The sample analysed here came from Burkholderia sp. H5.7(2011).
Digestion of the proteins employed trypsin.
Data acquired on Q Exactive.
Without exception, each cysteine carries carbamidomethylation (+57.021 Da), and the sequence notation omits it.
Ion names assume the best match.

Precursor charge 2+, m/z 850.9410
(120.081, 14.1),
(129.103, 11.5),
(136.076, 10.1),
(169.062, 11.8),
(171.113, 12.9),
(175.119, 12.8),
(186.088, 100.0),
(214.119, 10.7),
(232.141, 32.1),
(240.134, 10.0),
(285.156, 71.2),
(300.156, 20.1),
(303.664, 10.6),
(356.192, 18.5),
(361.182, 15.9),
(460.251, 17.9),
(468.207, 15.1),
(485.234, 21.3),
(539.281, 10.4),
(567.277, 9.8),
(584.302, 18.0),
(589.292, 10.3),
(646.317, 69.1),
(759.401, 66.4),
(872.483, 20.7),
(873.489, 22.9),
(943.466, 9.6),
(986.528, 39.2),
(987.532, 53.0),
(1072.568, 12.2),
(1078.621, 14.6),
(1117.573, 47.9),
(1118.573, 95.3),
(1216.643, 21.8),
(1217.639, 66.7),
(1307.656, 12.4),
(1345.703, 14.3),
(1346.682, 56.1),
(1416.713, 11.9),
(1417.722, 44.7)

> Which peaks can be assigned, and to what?
- 175.119: y_1 +R
- 232.141: y_2 +G
- 361.182: y_3 +E
- 460.251: y_4 +V
- 589.292: y_5 +E
- 646.317: y_6 +G
- 759.401: y_7 +I
- 872.483: y_8 +I
- 986.528: y_9 +N
- 1117.573: y_10 +M
- 1216.643: y_11 +V
- 1416.713: y_13 +AE
- 186.088: b_2 +AN
- 285.156: b_3 +V
- 356.192: b_4 +A
- 485.234: b_5 +E
- 584.302: b_6 +V
- 169.062: b_2-NH3
- 468.207: b_5-NH3
- 567.277: b_6-NH3
- 171.113: internal VA
- 214.119: internal NV
- 300.156: internal VAE
- 873.489: y_8 13C

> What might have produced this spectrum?
ANVAEVMNIIGEVEGR (confidence 99%)

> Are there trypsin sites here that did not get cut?
Missed sites: 0.

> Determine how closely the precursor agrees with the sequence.
Compared with the calculated m/z (850.9354), the error amounts to +6.5 ppm.

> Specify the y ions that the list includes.
y1, y2, y3, y4, y5, y6, y7, y8, y9, y10, y11 and y13.

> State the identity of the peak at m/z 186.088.
The signal at m/z 186.088 corresponds to b_2, namely the first 2 residues (AN), charge 1+.